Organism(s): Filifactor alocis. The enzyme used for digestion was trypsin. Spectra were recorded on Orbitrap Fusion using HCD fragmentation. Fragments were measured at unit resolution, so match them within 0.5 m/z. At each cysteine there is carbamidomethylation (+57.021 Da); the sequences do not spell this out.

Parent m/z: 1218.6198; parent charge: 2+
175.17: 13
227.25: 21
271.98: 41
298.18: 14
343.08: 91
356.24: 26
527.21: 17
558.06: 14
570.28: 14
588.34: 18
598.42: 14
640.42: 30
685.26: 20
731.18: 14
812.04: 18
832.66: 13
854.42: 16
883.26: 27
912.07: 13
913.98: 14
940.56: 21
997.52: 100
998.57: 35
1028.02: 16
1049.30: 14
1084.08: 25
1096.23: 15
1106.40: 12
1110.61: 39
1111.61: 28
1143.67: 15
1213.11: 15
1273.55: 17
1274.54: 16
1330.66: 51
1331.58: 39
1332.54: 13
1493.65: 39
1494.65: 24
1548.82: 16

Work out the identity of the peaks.
175.17 -> y(1) +R, 271.98 -> y(2) +P, 343.08 -> y(3) +A, 527.21 -> y(5) +AL, 640.42 -> y(6) +L, 940.56 -> y(9) +SNV, 997.52 -> y(10) +G, 1110.61 -> y(11) +L, 1273.55 -> y(12) +Y, 1330.66 -> y(13) +G, 1493.65 -> y(14) +Y, 812.04 -> y(15)^2+ +E, 227.25 -> b(2) +LL, 356.24 -> b(3) +E, 570.28 -> b(5) +VD, 685.26 -> b(6) +D, 1106.40 -> b(9) +EEY, 998.57 -> y(10) isotope, 1111.61 -> y(11) isotope, 1274.54 -> y(12) isotope, 1331.58 -> y(13) isotope, 1494.65 -> y(14) isotope

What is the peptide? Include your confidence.
LLEVDDEEYGYLGSNVLALAPR
Confidence in the match: confident, 99%

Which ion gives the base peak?
The peak at m/z 997.52 comes from y(10), that is, the last 10 residues (GSNVLALAPR), charge 1+.

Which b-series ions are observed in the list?
b2, b3, b5, b6 and b9.

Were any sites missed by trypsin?
No.

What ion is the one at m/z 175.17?
The peak at m/z 175.17 comes from y(1), that is, the last residue (R), charge 1+.